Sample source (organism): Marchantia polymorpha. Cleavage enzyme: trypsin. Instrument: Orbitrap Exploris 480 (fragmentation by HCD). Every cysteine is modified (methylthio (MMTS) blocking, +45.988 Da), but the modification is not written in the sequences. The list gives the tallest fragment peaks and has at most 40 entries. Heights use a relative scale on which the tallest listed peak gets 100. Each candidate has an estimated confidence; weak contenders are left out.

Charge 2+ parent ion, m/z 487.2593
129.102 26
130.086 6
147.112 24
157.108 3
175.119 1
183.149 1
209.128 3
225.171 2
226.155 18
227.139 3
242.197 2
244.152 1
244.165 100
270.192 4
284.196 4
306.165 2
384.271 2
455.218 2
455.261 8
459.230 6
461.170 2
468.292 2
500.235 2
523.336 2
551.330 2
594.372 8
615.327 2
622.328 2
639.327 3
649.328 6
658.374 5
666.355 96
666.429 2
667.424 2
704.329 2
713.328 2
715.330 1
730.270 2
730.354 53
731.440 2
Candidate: RLPTM[Oxidation]DPK
Match confidence: 99%
Alternative assignments: none in contention
Mods: oxidation on M5
Precursor mass error: -2.3 ppm
Matched intensity: 85%
Backbone bonds with an ion: 5 of 7
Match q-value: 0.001
Measured neutral mass: 972.504 Da
Fragment matches: 244.165 -> y2 | 666.355 -> b6-CH4SO | 730.354 -> b6 | 129.102 -> y1-H2O | 147.112 -> y1 | 226.155 -> y2-H2O | 455.261 -> p-CH4SO++ | 130.086 -> y1-NH3 | 270.192 -> b2 | 227.139 -> y2-NH3 | 713.328 -> b6-NH3 | 461.170 -> internal-PTM[Oxidation]D | 704.329 -> y6 | 551.330 -> b5-CH4SO | 242.197 -> a2 | 468.292 -> b4 | 615.327 -> b5